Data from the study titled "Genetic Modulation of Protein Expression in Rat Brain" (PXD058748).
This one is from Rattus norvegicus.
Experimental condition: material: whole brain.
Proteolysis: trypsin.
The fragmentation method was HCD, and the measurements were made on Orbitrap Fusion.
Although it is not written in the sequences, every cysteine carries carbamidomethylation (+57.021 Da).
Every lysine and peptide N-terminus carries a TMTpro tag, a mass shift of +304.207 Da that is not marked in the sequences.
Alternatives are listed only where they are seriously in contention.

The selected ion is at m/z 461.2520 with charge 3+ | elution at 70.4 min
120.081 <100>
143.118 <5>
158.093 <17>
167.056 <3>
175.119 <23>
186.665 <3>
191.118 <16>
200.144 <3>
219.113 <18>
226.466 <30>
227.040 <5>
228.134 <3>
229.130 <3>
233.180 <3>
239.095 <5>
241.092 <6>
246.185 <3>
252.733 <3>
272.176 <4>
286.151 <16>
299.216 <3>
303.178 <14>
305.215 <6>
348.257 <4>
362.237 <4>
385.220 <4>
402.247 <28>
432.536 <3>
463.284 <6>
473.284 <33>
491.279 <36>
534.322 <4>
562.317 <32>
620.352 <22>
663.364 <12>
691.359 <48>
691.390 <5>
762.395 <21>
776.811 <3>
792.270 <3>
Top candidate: GEAEAFAVGAR
Confidence in the match: 99%
Modifications: only the fixed ones
Formula: C54[13C]7H97N15[15N]2O19
Calculated monoisotopic mass: 1380.7322 Da
Cleavages seen: 9 of 10
Source protein: Flotillin-1 (Flot1, Q9Z1E1)
Location: 320-330
Residues whose order the peaks leave open: G9-A10
Ion assignments:
120.08,Imm-F
691.36,b4
491.28,b2
473.28,y5
562.32,b3
402.25,y4
175.12,y1
620.35,y6
762.40,b5
219.11,internal AF
158.09,y1-NH3
286.15,y3-NH3
191.12,internal AF-CO
303.18,y3
663.36,a4
463.28,a2
305.22,cleaved tag
691.39,y7
362.24,b1
534.32,a3
385.22,y4-NH3
229.13,y2-NH3
228.13,internal AVG